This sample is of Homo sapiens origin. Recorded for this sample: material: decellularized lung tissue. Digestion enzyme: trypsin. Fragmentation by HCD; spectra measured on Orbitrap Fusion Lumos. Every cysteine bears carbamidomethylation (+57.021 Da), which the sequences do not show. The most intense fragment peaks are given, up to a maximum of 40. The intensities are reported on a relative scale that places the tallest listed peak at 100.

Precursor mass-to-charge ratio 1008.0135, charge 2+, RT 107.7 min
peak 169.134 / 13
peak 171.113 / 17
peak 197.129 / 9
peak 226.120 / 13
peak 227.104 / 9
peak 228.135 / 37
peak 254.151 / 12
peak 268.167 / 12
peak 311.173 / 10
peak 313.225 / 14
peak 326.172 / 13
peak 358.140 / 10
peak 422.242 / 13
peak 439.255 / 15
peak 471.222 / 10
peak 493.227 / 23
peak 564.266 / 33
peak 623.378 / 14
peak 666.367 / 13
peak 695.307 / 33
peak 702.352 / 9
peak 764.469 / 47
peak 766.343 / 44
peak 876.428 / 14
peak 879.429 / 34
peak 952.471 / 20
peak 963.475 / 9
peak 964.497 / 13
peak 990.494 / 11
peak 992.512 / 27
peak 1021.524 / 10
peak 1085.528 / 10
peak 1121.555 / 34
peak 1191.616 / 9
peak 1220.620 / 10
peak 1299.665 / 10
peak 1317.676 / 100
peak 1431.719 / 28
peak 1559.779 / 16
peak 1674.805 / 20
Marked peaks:
169.13	internal PV-CO
171.11	b2
197.13	internal PV
228.14	b3
311.17	internal NPV
326.17	internal PVE
439.26	internal PVEL
493.23	y5
564.27	y6
623.38	internal PVELLA
695.31	y7
766.34	y8
879.43	y9
992.51	y10
1121.56	y11
1220.62	y12
1299.67	y13-H2O
1317.68	y13
1431.72	y14
1559.78	y16
1674.81	y17
First choice: AVGIDGANPVELLAMAGSSDK (high)
PTMs: none
Formula: C85H143N23O31S
Calculated mass: 2014.0041 Da
Precursor mass error: +4.1 ppm
Organism: Homo sapiens
Termini: one end was not made by the enzyme
Order taken from the database: A1-V2, G6-A7, G17-K21